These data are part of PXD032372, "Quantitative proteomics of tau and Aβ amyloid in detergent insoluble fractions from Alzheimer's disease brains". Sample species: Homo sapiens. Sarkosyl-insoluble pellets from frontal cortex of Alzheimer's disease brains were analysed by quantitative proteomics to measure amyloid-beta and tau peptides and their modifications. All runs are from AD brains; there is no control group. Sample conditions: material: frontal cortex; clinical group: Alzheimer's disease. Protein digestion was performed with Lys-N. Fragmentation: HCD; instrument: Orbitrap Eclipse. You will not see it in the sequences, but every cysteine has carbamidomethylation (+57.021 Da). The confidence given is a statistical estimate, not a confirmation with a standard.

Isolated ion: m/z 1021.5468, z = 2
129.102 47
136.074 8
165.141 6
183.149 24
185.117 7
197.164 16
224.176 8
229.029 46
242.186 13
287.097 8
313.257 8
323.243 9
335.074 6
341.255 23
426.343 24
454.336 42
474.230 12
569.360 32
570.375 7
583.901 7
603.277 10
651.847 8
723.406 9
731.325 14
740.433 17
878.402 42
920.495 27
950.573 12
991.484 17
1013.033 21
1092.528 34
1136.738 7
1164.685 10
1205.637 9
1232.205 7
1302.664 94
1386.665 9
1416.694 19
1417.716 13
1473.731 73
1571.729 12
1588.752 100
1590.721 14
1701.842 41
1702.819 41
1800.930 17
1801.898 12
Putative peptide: KLVIN[Deamidated]GNPITIFQERDPS
ID confidence: 99%
Not ruled out: nothing close
Cleavages seen: 14 of 17; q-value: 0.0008; Protein's organism: Homo sapiens
Peak assignments: 474.230 (y4), 603.277 (y5), 731.325 (y6), 878.402 (y7), 991.484 (y8), 1092.528 (y9), 1205.637 (y10), 1302.664 (y11), 651.847 (y11^2), 1416.694 (y12), 1473.731 (y13), 1588.752 (y14), 1701.842 (y15), 1800.930 (y16), 242.186 (b2), 341.255 (b3), 454.336 (b4), 569.360 (b5), 740.433 (b7), 950.573 (b9), 1164.685 (b11), 920.495 (b16^2), 1571.729 (y14-NH3), 224.176 (b2-H2O), 323.243 (b3-H2O), 723.406 (b7-NH3), 313.257 (a3), 426.343 (a4), 1013.033 (prec-NH3^2), 287.097 (internal N[Deamidated]GN)